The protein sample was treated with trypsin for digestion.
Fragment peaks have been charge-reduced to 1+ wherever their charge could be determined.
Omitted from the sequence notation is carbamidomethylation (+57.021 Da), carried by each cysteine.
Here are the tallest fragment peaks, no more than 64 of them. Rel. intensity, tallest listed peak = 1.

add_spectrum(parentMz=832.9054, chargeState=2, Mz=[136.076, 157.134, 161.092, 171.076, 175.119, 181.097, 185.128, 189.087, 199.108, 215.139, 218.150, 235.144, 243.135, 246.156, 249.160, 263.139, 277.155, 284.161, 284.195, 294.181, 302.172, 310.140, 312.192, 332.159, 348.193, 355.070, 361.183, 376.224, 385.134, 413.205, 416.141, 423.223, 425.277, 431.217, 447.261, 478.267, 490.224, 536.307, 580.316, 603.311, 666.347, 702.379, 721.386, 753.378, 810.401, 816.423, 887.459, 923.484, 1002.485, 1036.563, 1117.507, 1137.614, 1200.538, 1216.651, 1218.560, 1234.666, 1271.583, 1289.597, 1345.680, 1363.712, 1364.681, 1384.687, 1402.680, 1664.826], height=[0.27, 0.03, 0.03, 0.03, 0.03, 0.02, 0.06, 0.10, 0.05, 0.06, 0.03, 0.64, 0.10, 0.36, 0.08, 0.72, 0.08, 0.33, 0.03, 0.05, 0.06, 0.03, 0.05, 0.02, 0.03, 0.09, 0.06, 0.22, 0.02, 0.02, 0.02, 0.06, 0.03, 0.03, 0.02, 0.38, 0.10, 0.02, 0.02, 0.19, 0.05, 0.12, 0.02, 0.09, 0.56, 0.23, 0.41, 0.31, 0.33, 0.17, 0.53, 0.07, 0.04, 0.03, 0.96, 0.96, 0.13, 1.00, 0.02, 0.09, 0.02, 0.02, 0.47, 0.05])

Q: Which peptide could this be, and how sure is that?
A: VYLATDDANVLEDAR - 90%

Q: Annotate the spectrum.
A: {"136.076": "immonium Y", "157.134": "int. LA-CO", "175.119": "y1", "185.128": "int. LA", "215.139": "int. LE-CO", "235.144": "a2", "243.135": "int. LE", "246.156": "y2", "249.160": "int. YL-CO", "263.139": "b2", "277.155": "int. YL", "348.193": "int. YLA", "361.183": "y3", "376.224": "b3", "416.141": "int. DDAN", "447.261": "b4", "490.224": "y4", "603.311": "y5", "702.379": "y6", "816.423": "y7", "887.459": "y8", "1002.485": "y9", "1117.507": "y10", "1218.560": "y11", "1271.583": "y12-H2O", "1289.597": "y12", "1402.680": "y13"}

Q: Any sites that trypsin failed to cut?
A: Missed cleavages: none.

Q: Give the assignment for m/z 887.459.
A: Ion y8 is the peak at m/z 887.459: the last 8 residues (ANVLEDAR), charge 1+.

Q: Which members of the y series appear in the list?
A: y1, y2, y3, y4, y5, y6, y7, y8, y9, y10, y11, y12 and y13.